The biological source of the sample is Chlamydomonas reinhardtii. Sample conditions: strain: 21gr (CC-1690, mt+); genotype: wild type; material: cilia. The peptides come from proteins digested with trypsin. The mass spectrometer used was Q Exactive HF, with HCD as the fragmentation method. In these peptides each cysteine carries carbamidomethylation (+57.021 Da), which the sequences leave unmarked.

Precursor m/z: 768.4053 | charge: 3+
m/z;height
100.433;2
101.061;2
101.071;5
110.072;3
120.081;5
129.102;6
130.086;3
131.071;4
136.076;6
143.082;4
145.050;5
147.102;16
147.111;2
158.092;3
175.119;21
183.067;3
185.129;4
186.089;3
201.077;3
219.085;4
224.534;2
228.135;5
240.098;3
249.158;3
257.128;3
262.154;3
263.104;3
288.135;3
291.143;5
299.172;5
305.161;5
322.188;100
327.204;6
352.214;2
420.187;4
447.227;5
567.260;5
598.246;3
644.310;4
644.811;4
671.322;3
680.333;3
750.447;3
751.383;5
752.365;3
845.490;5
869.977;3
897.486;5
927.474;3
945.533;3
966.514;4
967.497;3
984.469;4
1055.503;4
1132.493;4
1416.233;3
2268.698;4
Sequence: AATQ(deam)HGPRPGADGAAVAASQLLSR (confidence 60%) or anything else (confidence 40%)
Peaks accounted for: 175.119 (y1), 897.486 (y19 2+), 567.260 (b6), 101.071 (imm(Q)), 845.490 (y8), 644.811 (b14 2+), 143.082 (b2), 671.322 (b15-H2O 2+), 110.072 (imm(H)), 680.333 (b15 2+), 262.154 (y2), 158.092 (y1-NH3), 352.214 (y6 2+)